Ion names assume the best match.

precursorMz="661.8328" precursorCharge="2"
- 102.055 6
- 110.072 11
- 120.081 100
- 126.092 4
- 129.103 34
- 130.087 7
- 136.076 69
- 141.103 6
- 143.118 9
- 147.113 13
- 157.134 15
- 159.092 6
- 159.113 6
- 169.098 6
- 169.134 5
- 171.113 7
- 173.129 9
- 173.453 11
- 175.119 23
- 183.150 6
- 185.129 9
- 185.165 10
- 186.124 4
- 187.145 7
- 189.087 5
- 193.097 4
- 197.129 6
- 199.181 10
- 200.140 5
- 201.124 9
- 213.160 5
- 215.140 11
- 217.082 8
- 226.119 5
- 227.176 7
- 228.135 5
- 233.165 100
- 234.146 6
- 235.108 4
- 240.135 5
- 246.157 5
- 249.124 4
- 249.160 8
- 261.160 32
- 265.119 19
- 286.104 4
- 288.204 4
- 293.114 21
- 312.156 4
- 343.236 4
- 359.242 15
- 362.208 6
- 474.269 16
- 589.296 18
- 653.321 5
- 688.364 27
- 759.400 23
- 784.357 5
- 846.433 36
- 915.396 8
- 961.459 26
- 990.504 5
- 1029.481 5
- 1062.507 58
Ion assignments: 175.119: y1, 246.157: y2, 359.242: y3, 474.269: y4, 589.296: y5, 688.364: y6, 759.400: y7, 846.433: y8, 961.459: y9, 1062.507: y10, 261.160: b2, 362.208: b3, 233.165: a2, 653.321: precursor-NH3++, 143.118: internal-AV-CO, 157.134: internal-LA-CO, 171.113: internal-AV, 185.129: internal-LA, 187.145: internal-LT-CO, 189.087: internal-TD-CO, 197.129: internal-LT-H2O, 215.140: internal-LT, 217.082: internal-TD, 120.081: Imm-F
Proposed peptide: FLTDSAVDDLAR (confidence 99%)
Error: -0.3 ppm
Bonds covered: 10 of 11
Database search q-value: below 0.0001

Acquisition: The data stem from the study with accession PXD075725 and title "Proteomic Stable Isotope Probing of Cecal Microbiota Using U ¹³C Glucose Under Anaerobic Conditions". Proteomic stable isotope probing was used to identify active members of mouse cecal microbiota that assimilate carbon from glucose. Cecal microbiota were incubated anaerobically in deoxygenated M9 medium with 100% U-13C glucose, and proteins were analysed by metaproteomics to measure 13C incorporation. Proteins extracted from anaerobic cultures, FASP trypsin digestion (30 kDa filters), desalted; 1 µg peptides on XSelect CSH C18 nanoLC, 90 min gradient, Orbitrap Fusion DDA, HCD MS2 at 30,000 resolution, 5 m/z isolation window. Experimental condition: organism: mouse cecal microbiota; treatment: 100% U-13C glucose labelling; medium: deoxygenated M9 medium with 0.3 g/L sodium thioglycolate; setting: anaerobic incubation. The protease used was trypsin. Instrument used: Orbitrap Fusion Lumos. Fragmentation used: HCD.